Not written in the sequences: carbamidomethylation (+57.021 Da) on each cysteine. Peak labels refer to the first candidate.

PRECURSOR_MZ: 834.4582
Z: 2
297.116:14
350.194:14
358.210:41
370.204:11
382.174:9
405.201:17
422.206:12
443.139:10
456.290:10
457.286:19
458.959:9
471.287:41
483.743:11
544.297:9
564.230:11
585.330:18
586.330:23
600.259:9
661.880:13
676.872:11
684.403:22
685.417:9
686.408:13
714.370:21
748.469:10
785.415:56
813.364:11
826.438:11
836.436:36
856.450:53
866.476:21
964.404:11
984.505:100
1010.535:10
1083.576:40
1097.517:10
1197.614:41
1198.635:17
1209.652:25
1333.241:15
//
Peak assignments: 456.290 = y4, 714.370 = y6, 785.415 = y7, 856.450 = y8, 984.505 = y9, 1197.614 = y11, 358.210 = b3, 585.330 = b5, 684.403 = b6, 1083.576 = b10, 866.476 = b8-NH3, 370.204 = internal VQAA
Ranking:
- [Delta:H(2)C(2)]-LAFLNVQAAEEALPR [85%]
PTMs: an acetaldehyde adduct on the N-terminus
Calculated monoisotopic mass: 1666.9043 Da
Precursor error: -1.4 ppm
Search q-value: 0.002
From protein: Glycerol-3-phosphate dehydrogenase, mitochondrial (Gpd2, Q64521)
Position in protein: 558-572
Protein's organism: Mus musculus
Neutral mass: 1666.902 Da
Order not fixed by the main ion series: L1-F3, A12-R15

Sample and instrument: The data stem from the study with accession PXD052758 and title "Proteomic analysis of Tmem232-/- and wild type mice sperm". The material is from Mus musculus. Experimental condition: material: sperm from caudal epididymis; time: 8 weeks old; multiplexed genotypes: Tmem232 knockout and wild type. Protein digestion was performed with trypsin. What were the spectra measured on? timsTOF Pro. These are deconvoluted peaks, so an ion of higher charge, the precursor included, can appear at its 1+ m/z.